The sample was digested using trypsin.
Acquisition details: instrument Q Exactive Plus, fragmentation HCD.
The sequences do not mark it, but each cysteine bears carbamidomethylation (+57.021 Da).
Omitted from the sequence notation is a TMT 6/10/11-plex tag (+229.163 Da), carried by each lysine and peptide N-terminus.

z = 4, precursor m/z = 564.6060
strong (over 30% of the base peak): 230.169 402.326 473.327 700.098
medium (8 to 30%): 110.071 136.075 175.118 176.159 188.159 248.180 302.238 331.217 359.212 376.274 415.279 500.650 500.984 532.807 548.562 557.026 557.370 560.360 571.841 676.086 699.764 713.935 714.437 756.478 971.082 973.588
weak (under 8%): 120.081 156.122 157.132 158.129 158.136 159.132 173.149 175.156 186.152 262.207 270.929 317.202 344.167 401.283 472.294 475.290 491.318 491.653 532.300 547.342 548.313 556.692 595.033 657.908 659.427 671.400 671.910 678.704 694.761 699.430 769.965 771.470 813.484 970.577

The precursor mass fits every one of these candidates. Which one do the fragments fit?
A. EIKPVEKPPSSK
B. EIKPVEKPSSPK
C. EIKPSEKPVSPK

EIKPSEKPVSPK, listed as C. Match counts for b and y ions: 6 for A, 9 for B and 13 for C.

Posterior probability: 0.99
What each peak is: 376.274 (y1), 473.327 (y2), 560.360 (y3), 659.427 (y4), 756.478 (y5), 557.370 (y6²⁺), 713.935 (y9²⁺), 359.212 (b1), 472.294 (b2), 415.279 (b3²⁺), 571.841 (b6²⁺), 500.650 (b7³⁺), 595.033 (b10³⁺), 331.217 (a1), 230.169 (intact tag), 500.984 (b7³⁺ M+1), 714.437 (y9²⁺ M+1)